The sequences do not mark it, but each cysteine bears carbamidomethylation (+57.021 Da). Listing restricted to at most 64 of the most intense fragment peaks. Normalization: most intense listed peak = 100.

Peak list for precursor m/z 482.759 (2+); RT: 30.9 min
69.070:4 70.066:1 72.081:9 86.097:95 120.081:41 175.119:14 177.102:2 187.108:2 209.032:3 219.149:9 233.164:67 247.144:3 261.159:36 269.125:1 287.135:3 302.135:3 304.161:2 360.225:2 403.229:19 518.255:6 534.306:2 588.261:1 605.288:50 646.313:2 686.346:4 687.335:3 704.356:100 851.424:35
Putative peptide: IFVSDVER (prob. 0.99)
Mods: none | Molecular formula: C43H69N11O14 | Calculated mass: 963.5025 Da | Matched intensity: 97% | Bond coverage: 7 of 7 | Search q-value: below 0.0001 | Order taken from the database: none
Peak assignments:
Imm-V	72.081
Imm-L/I	86.097
Imm-F	120.081
y1	175.119
internal VS	187.108
internal FV-28	219.149
a2	233.164
internal FV	247.144
b2	261.159
y2-17	287.135
internal VSD	302.135
y2	304.161
b3	360.225
y3	403.229
y4	518.255
y5-17	588.261
y5	605.288
y6-18	686.346
y6-17	687.335
y6	704.356
y7	851.424

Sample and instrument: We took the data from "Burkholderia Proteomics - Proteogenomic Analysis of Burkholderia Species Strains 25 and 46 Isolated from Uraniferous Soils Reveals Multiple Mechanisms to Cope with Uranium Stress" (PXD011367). Sample source (organism): Burkholderia sp. H5.7(2011). Sample details: strain: SRS-46; genome: SAMN08567954; material: cells; treatment: untreated (no uranium); dose: 0 µM uranium; time: 1 day; medium: 4 M medium with 0.04% yeast extract. Proteins were cut into peptides with trypsin. Spectra were acquired on Q Exactive.